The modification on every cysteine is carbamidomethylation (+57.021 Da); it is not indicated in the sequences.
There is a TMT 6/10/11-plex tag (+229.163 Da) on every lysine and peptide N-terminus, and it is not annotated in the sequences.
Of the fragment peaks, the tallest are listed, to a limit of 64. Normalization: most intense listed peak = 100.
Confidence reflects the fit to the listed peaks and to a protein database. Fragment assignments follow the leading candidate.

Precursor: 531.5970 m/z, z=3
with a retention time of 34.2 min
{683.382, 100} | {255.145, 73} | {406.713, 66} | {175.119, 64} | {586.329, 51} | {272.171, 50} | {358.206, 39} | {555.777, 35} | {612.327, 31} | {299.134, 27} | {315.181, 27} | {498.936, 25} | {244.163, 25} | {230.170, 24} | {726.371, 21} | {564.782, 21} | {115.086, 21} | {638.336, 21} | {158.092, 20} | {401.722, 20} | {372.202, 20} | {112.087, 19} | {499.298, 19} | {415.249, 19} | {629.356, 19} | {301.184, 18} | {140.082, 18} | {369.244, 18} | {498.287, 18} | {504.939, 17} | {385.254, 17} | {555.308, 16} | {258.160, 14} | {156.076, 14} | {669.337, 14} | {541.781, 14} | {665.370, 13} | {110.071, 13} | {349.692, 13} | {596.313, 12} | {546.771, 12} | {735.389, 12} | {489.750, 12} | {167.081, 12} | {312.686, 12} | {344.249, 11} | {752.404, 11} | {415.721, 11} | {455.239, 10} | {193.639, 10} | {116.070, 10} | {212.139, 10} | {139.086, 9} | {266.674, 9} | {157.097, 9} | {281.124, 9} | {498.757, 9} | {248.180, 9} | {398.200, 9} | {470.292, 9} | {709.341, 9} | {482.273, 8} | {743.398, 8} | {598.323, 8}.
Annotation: 112.087: imm. R-17, 158.092: y1-17, 175.119: y1, 193.639: b1(2+), 230.170: whole tag, 255.145: y2-17, 258.160: b2(2+), 272.171: y2, 281.124: internal-PSN-18, 299.134: internal-PSN, 315.181: b3(2+), 372.202: b4(2+), 385.254: y3, 406.713: b5-98(2+), 455.239: b6-98(2+), 482.273: y4-17, 498.287: b2-17, 498.757: b7-98(2+), 498.936: precursor-98(3+), 499.298: y4, 555.777: b8-98(2+), 586.329: y5, 612.327: b3-17, 629.356: b3, 665.370: y6-18, 683.382: y6, 726.371: b4-17, 743.398: b4, 752.404: y7-98
Likeliest peptide: RENNS[+79.9663]PSNLPR (99%)
Modified residues: phosphorylation on S5 | Chemical formula: C59[13C]4H107N21[15N]O24P | Monoisotopic mass: 1591.7671 Da | Error: +1.3 ppm | Matched intensity: 62% | Cleavages seen: 10 of 10 | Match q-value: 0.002 | Protein: Sex comb on midleg-like protein 1 (SCML1, Q9UN30) | Protein's organism: Homo sapiens | Measured neutral mass: 1591.769 Da

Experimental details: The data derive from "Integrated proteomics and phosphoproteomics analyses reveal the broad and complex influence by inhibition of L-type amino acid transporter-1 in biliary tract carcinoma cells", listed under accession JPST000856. Species: Homo sapiens. Recorded for this sample: strain: KKU-100; material: biliary tract cancer cells; extract: IMAC phosphopeptide enrichment. Proteolysis: trypsin. The instrument was Q Exactive.